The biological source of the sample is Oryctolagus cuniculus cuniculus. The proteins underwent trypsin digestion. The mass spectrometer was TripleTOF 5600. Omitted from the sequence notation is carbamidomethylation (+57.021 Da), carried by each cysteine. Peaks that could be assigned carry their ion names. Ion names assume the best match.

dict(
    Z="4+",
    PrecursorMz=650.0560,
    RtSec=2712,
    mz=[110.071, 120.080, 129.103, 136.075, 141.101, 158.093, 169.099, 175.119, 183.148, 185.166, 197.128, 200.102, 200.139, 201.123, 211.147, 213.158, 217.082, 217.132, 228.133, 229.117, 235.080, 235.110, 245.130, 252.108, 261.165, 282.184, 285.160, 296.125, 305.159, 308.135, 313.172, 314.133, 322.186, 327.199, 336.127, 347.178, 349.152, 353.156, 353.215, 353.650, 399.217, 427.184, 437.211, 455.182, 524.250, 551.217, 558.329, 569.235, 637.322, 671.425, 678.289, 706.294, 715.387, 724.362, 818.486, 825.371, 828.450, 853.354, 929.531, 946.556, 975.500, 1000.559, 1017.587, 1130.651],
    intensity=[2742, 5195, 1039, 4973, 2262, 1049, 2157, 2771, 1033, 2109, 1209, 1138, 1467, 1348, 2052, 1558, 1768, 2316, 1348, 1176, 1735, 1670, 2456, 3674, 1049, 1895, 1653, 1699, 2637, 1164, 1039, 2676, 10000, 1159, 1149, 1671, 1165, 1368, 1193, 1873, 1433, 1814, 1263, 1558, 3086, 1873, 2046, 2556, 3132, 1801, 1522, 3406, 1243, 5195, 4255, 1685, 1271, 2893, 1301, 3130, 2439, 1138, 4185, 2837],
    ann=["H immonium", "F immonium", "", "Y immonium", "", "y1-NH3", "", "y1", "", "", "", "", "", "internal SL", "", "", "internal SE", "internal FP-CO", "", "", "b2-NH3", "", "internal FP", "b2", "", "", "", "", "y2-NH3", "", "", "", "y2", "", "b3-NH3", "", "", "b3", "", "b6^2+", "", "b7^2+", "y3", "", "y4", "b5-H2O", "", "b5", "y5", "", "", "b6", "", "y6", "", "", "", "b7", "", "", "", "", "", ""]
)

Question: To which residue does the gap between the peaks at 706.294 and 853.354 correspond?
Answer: The spacing comes out at 147.060. That corresponds to phenylalanine (F), residue mass 147.068.

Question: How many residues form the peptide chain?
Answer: The peptide has 22 residues.

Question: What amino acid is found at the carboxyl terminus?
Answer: R (arginine).

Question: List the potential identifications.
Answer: NHTSEHFPFLGITDNYSLSDFR (very strong)

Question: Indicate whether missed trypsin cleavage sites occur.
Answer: Zero.

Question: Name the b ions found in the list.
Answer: b2, b3, b5, b6 and b7.

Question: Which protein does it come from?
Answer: RAN binding protein 17 (RANBP17, G1T0M9), residues 661 to 682.

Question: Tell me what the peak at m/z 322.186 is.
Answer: The peak at m/z 322.186 comes from y2, that is, the last 2 residues (FR), charge 1+.